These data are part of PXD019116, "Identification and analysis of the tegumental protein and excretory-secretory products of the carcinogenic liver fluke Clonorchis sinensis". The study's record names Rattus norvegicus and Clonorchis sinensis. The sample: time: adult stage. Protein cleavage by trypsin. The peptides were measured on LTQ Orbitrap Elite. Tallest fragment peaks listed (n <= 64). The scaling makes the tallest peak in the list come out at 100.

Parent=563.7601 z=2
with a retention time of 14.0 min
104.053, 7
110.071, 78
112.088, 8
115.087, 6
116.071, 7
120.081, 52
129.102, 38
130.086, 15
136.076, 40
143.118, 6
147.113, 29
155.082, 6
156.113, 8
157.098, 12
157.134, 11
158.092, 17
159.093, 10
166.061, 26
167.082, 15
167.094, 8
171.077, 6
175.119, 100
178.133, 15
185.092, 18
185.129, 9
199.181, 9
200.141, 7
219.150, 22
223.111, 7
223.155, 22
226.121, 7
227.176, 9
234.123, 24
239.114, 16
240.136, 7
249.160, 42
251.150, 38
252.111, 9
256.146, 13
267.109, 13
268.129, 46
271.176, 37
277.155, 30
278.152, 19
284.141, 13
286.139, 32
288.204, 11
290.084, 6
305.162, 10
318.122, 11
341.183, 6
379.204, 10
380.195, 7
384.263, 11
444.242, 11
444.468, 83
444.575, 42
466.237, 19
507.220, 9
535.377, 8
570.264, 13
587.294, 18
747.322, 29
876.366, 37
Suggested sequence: LHEC[Carbamidomethyl]PWER, confident
Molecular formula: C49H71N15O14S
Monoisotopic mass: 1125.5026 Da
Intensity explained: 29%
Backbone bonds with an ion: 5 of 7
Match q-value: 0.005
Precursor neutral mass: 1125.506 Da
Peptide ends: one end was not made by the enzyme
Order taken from the database: P5-E7
Matched peaks:
- immonium H, 110.071
- immonium R-NH3, 112.088
- y1-NH3, 158.092
- immonium W, 159.093
- y1, 175.119
- a2, 223.155
- b2, 251.150
- b3, 380.195
- y7(2+), 507.220
- y4-NH3, 570.264
- y4, 587.294
- y5, 747.322
- y6, 876.366